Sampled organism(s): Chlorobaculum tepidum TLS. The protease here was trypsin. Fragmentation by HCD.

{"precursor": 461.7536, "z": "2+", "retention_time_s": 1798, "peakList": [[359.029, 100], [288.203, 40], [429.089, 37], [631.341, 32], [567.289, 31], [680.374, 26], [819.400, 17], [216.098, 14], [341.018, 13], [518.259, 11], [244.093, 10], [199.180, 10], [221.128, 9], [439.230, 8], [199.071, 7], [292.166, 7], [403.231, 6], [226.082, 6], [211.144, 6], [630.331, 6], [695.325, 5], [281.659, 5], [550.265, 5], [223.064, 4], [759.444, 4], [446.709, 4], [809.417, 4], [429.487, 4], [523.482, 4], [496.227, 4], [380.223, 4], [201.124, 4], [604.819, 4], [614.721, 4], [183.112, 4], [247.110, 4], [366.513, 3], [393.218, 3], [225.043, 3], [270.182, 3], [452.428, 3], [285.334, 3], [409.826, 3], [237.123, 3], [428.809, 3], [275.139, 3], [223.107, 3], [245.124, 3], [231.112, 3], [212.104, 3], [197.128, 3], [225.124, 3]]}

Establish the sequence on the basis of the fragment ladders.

The neutral mass calculated from the precursor m/z 461.7536 and charge 2+ is 921.493 Da.

We read the y series from the C-terminus, starting from water plus a proton (19.018):
y2 288.203: +269.185 = possibly L/I + R
y3 403.231: +115.028 = D
y4 518.259: +115.028 = D
y5 631.341: +113.082 = L/I
y6 759.444: +128.103 = K
From the final y ion to the whole peptide (MH+): 163.06 = Y

These steps get as far as YKLDD[269.185], leaving the gaps open. Leu and Ile weigh the same, so both are written L.

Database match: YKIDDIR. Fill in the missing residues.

The gap of 269.185 is IR, calculated 269.185.
Total: 921.492 Da calculated, 921.493 Da from the precursor.

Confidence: 0.98
Peak identities: y2 at 288.203 | y3 at 403.231 | y4 at 518.259 | y5 at 631.341 | y6 at 759.444 | y6^2+ at 380.223 | b2 at 292.166 | b2-NH3 at 275.139